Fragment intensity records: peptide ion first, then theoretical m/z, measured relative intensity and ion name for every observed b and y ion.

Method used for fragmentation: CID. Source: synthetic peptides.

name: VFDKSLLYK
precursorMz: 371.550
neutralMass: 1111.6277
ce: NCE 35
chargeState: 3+
mass: [212.13, 247.14, 310.18, 312.19, 345.69, 362.17, 376.24, 423.26, 433.75, 490.27, 507.29, 623.38]
ab: [1, 7, 3, 1, 2, 3, 2, 7, 63, 1, 100, 2]
ion: ["y3++", "b2", "y2", "y5++", "b6++", "b3", "y6++", "y3", "y7++", "b4", "y8++", "y5"]

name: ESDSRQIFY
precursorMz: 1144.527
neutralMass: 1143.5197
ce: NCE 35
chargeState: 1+
mass: [575.24, 703.30, 726.39, 813.43, 816.38, 928.45, 963.45, 1015.48]
ab: [4, 2, 1, 100, 2, 4, 9, 11]
ion: ["b5", "b6", "y5", "y6", "b7", "y7", "b8", "y8"]

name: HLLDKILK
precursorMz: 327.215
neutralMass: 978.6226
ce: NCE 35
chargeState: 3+
mass: [130.60, 147.11, 187.14, 251.15, 260.20, 304.18, 308.71, 360.72, 364.23, 365.25, 373.28, 417.27, 421.79, 479.26, 501.38, 607.36, 616.40]
ab: [2, 33, 20, 100, 42, 10, 22, 28, 13, 18, 53, 57, 23, 62, 3, 15, 3]
ion: ["y2++", "y1", "y3++", "b2", "y2", "b5++", "y5++", "b6++", "b3", "y6++", "y3", "b7++", "y7++", "b4", "y4", "b5", "y5"]